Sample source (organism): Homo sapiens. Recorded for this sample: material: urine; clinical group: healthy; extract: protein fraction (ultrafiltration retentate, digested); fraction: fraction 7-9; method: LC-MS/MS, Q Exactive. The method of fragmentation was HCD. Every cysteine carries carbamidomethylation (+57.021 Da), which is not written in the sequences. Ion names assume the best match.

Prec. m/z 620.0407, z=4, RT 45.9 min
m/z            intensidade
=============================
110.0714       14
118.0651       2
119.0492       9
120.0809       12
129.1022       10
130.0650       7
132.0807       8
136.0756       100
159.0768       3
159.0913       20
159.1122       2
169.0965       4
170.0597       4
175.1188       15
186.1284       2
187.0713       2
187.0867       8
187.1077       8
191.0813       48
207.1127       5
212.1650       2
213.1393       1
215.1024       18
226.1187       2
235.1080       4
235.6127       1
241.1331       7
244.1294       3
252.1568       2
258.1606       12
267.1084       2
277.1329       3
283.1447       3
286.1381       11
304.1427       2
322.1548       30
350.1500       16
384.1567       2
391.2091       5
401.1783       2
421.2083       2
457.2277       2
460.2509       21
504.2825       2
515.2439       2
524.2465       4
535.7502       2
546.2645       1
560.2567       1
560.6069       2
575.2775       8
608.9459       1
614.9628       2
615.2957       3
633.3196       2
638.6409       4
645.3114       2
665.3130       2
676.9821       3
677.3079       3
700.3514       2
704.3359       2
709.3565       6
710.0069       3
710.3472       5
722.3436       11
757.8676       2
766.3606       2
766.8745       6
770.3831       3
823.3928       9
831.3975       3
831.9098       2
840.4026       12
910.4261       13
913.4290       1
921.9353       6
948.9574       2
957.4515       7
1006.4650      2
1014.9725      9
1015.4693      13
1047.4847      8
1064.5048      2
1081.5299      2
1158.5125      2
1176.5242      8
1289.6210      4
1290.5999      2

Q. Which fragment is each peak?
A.
m/z 175.12: y1
m/z 460.25: y4
m/z 575.28: y5
m/z 722.34: y6
m/z 823.39: y7
m/z 910.43: y8
m/z 1047.48: y9
m/z 524.25: y9++
m/z 1176.52: y10
m/z 1289.62: y11
m/z 645.31: y11++
m/z 709.36: y12++
m/z 766.87: y13++
m/z 840.40: y14++
m/z 560.61: y14+++
m/z 921.94: y15++
m/z 614.96: y15+++
m/z 957.45: y16++
m/z 638.64: y16+++
m/z 1014.97: y17++
m/z 676.98: y17+++
m/z 1064.50: y18++
m/z 710.01: y18+++
m/z 350.15: b2
m/z 704.34: y6-H2O
m/z 515.24: y9-H2O++
m/z 1158.51: y10-H2O
m/z 700.35: y12-H2O++
m/z 757.87: y13-H2O++
m/z 831.40: y14-H2O++
m/z 913.43: y15-NH3++
m/z 1006.47: y17-NH3++
m/z 322.15: a2
m/z 159.08: int. DA-CO
m/z 187.07: int. DA
m/z 187.11: int. VD-CO
m/z 207.11: int. AY-CO
m/z 215.10: int. VD
m/z 235.11: int. AY
m/z 244.13: int. DK
m/z 267.11: int. EH
m/z 286.14: int. VDA
m/z 504.28: int. FDKI
m/z 110.07: immonium H
m/z 120.08: immonium F
m/z 136.08: immonium Y
m/z 159.09: immonium W
m/z 615.30: y15+++ iso1
m/z 710.35: y18+++ iso1
m/z 1015.47: y17++ iso1

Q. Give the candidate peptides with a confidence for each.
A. YWVDAYFDKIEHSTFDGLDR, probability 99%

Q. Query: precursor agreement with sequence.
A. The calculated value is m/z 620.0407, and the resulting error is +0.1 ppm.